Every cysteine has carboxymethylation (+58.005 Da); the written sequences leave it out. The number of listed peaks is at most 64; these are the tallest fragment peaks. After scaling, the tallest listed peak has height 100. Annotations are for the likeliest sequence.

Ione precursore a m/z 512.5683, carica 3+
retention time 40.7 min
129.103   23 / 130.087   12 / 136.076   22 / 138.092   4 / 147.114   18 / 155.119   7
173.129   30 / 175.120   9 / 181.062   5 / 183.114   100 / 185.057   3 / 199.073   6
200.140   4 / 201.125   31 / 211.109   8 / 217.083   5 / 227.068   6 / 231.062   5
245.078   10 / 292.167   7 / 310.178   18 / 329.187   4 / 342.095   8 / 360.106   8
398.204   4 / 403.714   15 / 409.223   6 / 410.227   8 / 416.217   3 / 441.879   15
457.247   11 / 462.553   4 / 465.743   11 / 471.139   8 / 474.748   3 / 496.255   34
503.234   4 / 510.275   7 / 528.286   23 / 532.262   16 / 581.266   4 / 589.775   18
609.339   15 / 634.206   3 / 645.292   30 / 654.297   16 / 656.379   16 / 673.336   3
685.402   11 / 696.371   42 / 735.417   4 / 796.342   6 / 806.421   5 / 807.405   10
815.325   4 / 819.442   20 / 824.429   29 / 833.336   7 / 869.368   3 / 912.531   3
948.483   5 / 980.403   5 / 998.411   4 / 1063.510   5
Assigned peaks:
y1-H2O	129.10
y1-NH3	130.09
imm Y	136.08
y1	147.11
a2	201.13
b2-H2O	211.11
y2-H2O	292.17
y2	310.18
internal EDD-H2O	342.10
internal EDD	360.11
y6²⁺	410.23
y3	457.25
y7-H2O²⁺	465.74
y7²⁺	474.75
y4-H2O	510.28
y4	528.29
y8²⁺	532.26
y9-NH3²⁺	581.27
y9²⁺	589.78
y10-H2O²⁺	645.29
y10²⁺	654.30
y5	656.38
y6	819.44
y7	948.48
y8	1063.51
Possible sequences: {"EVEDDEYKAFYK": "firm"}
Mods: none; Formula: C70H98N14O25; Theoretical neutral mass: 1534.6828 Da; Matched intensity: 44%; Bond coverage: 10 of 11; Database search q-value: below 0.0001; Neutral mass: 1534.683 Da; Residues whose order the peaks leave open: E1-V2

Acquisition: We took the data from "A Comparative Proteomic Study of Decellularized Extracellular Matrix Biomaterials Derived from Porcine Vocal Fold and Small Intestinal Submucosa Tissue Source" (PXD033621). Species sampled: Sus scrofa. Sample conditions: material: vocal fold; treatment: decellularized. The peptides result from digestion with trypsin. The experiment used Orbitrap Fusion as its mass spectrometer.